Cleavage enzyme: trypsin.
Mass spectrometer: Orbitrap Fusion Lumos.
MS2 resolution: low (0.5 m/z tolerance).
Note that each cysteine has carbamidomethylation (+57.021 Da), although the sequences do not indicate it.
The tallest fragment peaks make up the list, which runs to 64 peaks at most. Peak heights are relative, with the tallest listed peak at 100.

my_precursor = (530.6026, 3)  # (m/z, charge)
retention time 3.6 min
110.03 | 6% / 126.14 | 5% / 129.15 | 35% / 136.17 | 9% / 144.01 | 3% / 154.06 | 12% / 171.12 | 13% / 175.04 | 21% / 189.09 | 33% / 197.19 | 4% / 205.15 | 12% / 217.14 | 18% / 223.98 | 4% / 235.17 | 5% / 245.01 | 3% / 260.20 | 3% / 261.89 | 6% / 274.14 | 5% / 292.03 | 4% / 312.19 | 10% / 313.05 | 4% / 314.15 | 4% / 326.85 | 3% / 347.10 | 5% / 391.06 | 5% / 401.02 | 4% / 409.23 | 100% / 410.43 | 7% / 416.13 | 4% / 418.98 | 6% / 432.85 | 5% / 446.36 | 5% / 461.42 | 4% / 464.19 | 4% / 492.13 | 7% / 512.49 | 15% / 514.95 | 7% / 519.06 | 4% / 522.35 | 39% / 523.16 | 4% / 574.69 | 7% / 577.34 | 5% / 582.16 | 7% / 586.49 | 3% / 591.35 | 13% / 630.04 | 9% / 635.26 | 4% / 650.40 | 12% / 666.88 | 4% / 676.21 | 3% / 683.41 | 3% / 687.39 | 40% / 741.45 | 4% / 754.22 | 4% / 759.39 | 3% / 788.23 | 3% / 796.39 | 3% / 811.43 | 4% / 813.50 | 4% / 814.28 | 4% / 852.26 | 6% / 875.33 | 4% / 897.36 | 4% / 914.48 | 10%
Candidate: SEDSKETYKLPHR - 99%
Modified residues: none
Precursor mass error: +0.9 ppm
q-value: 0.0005
Stretches of unproven order: S1-E2
Peak identities: 110.03 (immonium H) | 136.17 (immonium Y) | 175.04 (y1) | 189.09 (a2) | 205.15 (y3++) | 217.14 (b2) | 274.14 (b5++) | 312.19 (y2) | 409.23 (y3) | 522.35 (y4) | 523.16 (y4 iso1) | 586.49 (y9++) | 591.35 (b10++) | 630.04 (y10++) | 650.40 (y5) | 676.21 (b6) | 687.39 (y11++) | 813.50 (y6) | 914.48 (y7)